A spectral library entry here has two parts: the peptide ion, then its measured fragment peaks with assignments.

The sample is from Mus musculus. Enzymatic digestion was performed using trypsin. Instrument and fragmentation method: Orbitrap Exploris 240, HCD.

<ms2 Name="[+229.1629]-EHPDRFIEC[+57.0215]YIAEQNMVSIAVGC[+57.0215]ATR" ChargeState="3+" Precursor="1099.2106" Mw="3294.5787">
<mz>1606.769 1569.737 1535.734 1406.692 1389.664 1278.630 1164.590 1132.028 1093.864 1066.508 1057.998 1033.548 1009.488 945.458 934.479 880.937 847.447 845.418 831.923 831.419 788.876 774.878 734.362 708.351 707.344 663.326 661.840 627.328 564.257 496.273 468.277 376.276 366.140 359.213 274.093 248.181 230.170 219.138 210.026 204.087 193.123 186.076 177.091 175.119 175.112 168.066 167.107 163.060 157.102 149.096 147.117 147.081 144.066 141.091 138.055 136.076 133.101 125.060 123.081 121.101 121.065 119.086 117.070 110.071</mz>
<rel>8 4 6 8 4 13 9 4 6 17 4 17 8 12 33 14 7 17 7 5 21 13 15 11 10 7 5 6 9 11 4 5 11 11 7 4 12 4 4 64 4 28 5 9 5 31 4 5 5 8 4 4 15 4 100 6 6 5 6 4 4 6 6 6</rel>
<annotation>"y15" "" "y14" "y13" "y13-NH3" "y12" "y11" "b16++" "" "b15++" "b15-NH3++" "y10" "b14++" "b13++" "y9" "b12++" "y8" "b11++" "" "" "b10++" "" "y7" "b4" "b9++" "y6" "" "b8++" "y5" "b2" "a2" "" "" "b1" "" "" "cleaved tag" "" "" "" "" "" "" "y1" "" "" "" "" "" "" "" "" "" "" "" "immonium Y" "" "" "" "" "" "" "" "immonium H"</annotation>
</ms2>
Confidence in the match: 99%